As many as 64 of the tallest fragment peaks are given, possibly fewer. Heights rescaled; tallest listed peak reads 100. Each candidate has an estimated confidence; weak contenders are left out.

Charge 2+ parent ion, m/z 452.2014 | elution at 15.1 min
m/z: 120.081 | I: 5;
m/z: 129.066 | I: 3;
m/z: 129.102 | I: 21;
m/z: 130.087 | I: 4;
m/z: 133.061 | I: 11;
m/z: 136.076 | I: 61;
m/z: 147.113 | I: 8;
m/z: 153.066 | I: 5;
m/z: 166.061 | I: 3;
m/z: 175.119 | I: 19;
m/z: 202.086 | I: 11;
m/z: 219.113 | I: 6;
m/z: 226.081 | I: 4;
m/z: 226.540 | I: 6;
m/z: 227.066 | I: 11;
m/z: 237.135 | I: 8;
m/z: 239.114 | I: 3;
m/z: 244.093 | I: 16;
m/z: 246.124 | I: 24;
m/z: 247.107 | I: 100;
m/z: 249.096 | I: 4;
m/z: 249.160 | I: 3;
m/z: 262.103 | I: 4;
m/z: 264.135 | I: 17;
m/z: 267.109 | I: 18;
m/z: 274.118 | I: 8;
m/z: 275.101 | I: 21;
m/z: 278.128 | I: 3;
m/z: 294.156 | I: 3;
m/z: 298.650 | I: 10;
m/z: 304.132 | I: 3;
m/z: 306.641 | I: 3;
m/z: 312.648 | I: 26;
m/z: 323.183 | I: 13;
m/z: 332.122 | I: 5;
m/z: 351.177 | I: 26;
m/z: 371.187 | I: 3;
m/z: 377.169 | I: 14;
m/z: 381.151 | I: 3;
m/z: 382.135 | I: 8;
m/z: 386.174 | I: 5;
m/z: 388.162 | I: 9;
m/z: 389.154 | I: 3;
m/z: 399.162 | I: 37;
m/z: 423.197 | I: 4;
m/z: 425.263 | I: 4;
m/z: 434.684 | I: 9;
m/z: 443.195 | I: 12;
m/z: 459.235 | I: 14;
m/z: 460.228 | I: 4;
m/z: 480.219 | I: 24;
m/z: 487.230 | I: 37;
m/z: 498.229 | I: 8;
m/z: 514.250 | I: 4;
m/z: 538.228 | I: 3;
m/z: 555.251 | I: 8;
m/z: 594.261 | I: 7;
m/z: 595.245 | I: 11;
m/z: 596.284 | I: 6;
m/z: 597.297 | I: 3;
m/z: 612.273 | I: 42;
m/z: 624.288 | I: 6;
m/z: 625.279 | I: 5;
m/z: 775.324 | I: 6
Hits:
- QYGGVHEN (99%)
Elemental formula: C38H54N12O14 | Cleavages seen: 6 of 7 | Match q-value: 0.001 | Organism: Fervidobacterium pennivorans | Order not fixed by the main ion series: Q1-Y2
Peak identities:
* 133.061 = y1
* 136.076 = imm(Y)
* 237.135 = int. VH
* 239.114 = int. HE-CO
* 244.093 = y2-H2O
* 249.096 = int. HE-H2O
* 262.103 = y2
* 264.135 = a2
* 267.109 = int. HE
* 274.118 = b2-H2O
* 275.101 = b2-NH3
* 278.128 = y5(2+)
* 294.156 = int. GVH
* 306.641 = y6(2+)
* 312.648 = b6-H2O(2+)
* 332.122 = b3-NH3
* 351.177 = int. GGVH
* 377.169 = b7-H2O(2+)
* 381.151 = y3-H2O
* 382.135 = y3-NH3
* 386.174 = b7(2+)
* 388.162 = b4-H2O
* 399.162 = y3
* 423.197 = int. GVHE
* 443.195 = p-H2O(2+)
* 480.219 = y4-H2O
* 487.230 = b5-H2O
* 498.229 = y4
* 538.228 = y5-NH3
* 555.251 = y5
* 594.261 = y6-H2O
* 595.245 = y6-NH3
* 612.273 = y6
* 624.288 = b6-H2O
* 625.279 = b6-NH3

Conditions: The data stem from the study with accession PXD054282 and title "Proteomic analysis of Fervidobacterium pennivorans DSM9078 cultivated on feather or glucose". The sample is from Fervidobacterium pennivorans DSM 9078. Conditions of this sample: strain: DSM 9078; genome: CP003260. Proteolysis was carried out with trypsin. Analysis was carried out on Orbitrap Exploris 480.